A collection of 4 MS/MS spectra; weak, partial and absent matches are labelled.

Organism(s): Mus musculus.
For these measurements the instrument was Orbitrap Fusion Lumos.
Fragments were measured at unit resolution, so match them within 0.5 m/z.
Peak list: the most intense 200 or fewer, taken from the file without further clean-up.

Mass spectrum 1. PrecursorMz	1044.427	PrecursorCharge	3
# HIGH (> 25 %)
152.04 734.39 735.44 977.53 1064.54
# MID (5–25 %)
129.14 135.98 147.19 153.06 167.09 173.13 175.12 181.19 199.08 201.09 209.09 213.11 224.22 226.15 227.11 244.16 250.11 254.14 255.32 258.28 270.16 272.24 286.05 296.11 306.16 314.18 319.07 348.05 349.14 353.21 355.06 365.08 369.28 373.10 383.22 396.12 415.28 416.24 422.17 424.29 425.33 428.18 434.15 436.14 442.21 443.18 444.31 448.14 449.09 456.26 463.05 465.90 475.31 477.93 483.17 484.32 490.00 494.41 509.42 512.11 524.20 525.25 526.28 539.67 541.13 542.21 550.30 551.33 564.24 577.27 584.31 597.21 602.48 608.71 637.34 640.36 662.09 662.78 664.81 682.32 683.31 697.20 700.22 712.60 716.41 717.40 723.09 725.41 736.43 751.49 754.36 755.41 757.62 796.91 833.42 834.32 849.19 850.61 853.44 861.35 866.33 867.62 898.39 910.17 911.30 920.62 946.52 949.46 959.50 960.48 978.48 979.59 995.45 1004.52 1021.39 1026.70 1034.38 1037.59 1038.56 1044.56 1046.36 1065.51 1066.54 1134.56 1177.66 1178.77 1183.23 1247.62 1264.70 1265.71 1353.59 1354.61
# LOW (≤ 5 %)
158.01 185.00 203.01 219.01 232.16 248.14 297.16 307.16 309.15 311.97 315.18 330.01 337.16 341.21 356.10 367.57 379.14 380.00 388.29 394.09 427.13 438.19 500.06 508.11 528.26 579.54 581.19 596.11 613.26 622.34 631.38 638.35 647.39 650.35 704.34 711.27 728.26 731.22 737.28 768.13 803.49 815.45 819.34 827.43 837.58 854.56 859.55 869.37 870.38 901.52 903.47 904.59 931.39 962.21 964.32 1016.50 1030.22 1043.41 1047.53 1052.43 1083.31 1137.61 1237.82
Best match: no confident match

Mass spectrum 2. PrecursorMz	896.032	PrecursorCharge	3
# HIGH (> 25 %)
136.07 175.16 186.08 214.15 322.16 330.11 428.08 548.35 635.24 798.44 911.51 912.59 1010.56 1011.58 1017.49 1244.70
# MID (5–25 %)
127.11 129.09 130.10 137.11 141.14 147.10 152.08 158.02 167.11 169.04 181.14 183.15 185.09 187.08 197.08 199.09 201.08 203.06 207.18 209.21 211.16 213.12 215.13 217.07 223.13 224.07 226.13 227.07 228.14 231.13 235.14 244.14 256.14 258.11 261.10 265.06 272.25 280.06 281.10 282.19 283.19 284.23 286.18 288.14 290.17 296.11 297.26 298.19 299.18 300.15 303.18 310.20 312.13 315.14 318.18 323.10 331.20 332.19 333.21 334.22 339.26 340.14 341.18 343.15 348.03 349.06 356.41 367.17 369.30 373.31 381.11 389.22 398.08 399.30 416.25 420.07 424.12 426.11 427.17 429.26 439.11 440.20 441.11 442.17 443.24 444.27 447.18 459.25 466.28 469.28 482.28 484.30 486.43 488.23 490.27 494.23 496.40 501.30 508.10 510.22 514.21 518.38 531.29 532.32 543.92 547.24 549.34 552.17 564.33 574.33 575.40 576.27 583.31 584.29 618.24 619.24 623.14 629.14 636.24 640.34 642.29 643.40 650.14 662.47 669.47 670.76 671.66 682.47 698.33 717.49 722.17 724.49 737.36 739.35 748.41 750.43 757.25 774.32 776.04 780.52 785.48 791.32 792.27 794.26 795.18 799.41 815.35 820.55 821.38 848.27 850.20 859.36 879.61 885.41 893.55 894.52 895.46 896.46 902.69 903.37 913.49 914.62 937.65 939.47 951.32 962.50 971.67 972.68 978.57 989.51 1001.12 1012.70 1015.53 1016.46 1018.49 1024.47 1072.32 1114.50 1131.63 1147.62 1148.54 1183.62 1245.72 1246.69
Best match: NVTESS(+79.97)SFS(+79.97)GGDNPHVLYSPEFR
How sure: 0.35
Also possible: NVTESSS(+79.97)FS(+79.97)GGDNPHVLYSPEFR [0.30]; NVTESS(+79.97)S(+79.97)FSGGDNPHVLYSPEFR [0.15]; NVTES(+79.97)SSFS(+79.97)GGDNPHVLYSPEFR [0.10]
The doubt is over which residue is modified.
Assigned peaks for the first candidate: 136.07 -> Imm-Y | 175.16 -> y1+ | 186.08 -> a2+ | 197.08 -> b2-NH3+ | 214.15 -> b2+ | 315.14 -> b3+ | 322.16 -> y2+ | 427.17 -> b4-NH3+ | 444.27 -> b4+ | 514.21 -> b5-NH3+ | 531.29 -> b5+ | 532.32 -> b5+ iso1 | 548.35 -> y4+ | 549.34 -> y4+ iso1 | 635.24 -> y5+ | 636.24 -> y5+ iso1 | 698.33 -> b6+ | 737.36 -> y12++ | 798.44 -> y6+ | 799.41 -> y6+ iso1 | 911.51 -> y7+ | 912.59 -> y7+ iso1 | 1010.56 -> y8+ | 1011.58 -> y8+ iso1 | 1147.62 -> y9+ | 1148.54 -> y9+ iso1 | 1244.70 -> y10+ | 1245.72 -> y10+ iso1

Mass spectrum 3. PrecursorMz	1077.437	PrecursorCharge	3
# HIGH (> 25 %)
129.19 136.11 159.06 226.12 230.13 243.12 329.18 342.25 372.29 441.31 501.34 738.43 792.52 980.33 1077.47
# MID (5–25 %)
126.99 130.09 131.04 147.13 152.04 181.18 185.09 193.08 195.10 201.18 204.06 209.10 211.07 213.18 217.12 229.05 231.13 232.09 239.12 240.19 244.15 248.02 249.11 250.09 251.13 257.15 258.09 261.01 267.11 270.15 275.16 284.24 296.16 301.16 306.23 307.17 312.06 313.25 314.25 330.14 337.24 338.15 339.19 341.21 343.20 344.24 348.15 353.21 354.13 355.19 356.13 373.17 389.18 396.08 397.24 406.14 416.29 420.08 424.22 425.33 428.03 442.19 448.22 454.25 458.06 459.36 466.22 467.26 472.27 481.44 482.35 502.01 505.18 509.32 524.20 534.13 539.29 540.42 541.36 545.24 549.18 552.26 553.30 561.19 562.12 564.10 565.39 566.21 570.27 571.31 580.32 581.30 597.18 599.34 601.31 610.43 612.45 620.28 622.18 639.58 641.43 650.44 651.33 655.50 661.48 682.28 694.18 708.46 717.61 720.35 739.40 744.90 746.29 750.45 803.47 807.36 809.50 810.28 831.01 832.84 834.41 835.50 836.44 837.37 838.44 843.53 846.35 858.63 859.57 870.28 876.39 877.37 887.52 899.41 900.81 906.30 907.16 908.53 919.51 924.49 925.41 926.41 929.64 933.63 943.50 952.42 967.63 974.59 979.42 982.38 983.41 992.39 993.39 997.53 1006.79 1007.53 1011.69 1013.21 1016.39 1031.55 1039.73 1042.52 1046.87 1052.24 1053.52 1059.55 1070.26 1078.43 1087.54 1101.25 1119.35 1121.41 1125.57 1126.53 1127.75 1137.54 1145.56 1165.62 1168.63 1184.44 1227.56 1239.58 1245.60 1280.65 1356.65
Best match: SAAVLEEHAQEDTAQETHLS(+79.97)S(+79.97)PAES(+79.97)PQK
How sure: 0.50
Also possible: SAAVLEEHAQEDTAQET(+79.97)HLSS(+79.97)PAES(+79.97)PQK [0.35]; SAAVLEEHAQEDTAQET(+79.97)HLS(+79.97)SPAES(+79.97)PQK [0.10]
The doubt is over which residue is modified.
Assigned peaks for the first candidate: 147.13 -> y1+ | 159.06 -> b2+ | 230.13 -> b3+ | 275.16 -> y2+ | 329.18 -> b4+ | 372.29 -> y3+ | 373.17 -> y3+ iso1 | 441.31 -> y4-H3PO4+ | 539.29 -> y4+ | 570.27 -> y5-H3PO4+ | 738.43 -> y7-H3PO4+ | 836.44 -> y7+ | 837.37 -> b8+ | 838.44 -> b8+ iso1 | 908.53 -> b9+ | 925.41 -> y15++ | 974.59 -> b18++ | 1165.62 -> b11+ | 1280.65 -> b12+

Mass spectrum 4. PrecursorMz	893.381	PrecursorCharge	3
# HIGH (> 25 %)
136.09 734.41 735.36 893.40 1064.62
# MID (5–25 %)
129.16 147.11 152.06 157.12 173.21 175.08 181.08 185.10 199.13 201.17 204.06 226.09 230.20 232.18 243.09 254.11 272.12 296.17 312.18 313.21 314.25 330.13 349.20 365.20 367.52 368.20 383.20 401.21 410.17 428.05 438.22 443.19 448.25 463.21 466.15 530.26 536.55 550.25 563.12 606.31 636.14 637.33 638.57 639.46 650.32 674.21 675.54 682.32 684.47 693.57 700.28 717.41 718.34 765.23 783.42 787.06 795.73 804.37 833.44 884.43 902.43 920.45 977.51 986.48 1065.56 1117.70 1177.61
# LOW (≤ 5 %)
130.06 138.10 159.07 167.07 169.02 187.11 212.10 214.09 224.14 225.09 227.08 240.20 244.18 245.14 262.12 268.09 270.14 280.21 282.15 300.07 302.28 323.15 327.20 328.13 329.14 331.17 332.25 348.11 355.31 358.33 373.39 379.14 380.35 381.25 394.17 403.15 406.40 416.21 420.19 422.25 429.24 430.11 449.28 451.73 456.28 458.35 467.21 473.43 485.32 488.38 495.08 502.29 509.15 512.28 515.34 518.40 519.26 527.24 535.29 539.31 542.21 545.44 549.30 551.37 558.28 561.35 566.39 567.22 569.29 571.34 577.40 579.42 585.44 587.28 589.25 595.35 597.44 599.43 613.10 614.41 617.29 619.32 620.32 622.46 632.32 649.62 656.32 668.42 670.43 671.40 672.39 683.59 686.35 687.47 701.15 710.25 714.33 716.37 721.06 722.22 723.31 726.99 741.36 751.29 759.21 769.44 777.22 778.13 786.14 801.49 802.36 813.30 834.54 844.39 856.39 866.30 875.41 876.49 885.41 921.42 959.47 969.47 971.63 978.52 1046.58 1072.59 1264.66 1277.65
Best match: SPSEESTTTTS(+79.97)PESISGSVPSSGSSGR
How sure: 0.40
Also possible: SPSEESTTT(+79.97)TSPESISGSVPSSGSSGR [0.20]; SPSEESTT(+79.97)TTSPESISGSVPSSGSSGR [0.15]; SPSEESTTTTSPES(+79.97)ISGSVPSSGSSGR [0.10]
The doubt is over which residue is modified.
Assigned peaks for the first candidate: 157.12 -> a2+ or y1-H2O+ | 175.08 -> y1+ | 185.10 -> b2+ | 272.12 -> b3+ | 401.21 -> b4+ | 463.21 -> y5+ | 530.26 -> b5+ | 550.25 -> y6+ | 617.29 -> b6+ | 637.33 -> y7+ | 717.41 -> y8-NH3+ | 734.41 -> y8+ | 735.36 -> y8+ iso1 | 833.44 -> y9+ | 834.54 -> y9+ iso1 | 902.43 -> b9-H2O+ or y10-H2O+ | 977.51 -> y11+ | 978.52 -> y11+ iso1 | 1064.62 -> y12+ | 1065.56 -> y12+ iso1 | 1177.61 -> y13+ | 1264.66 -> y14+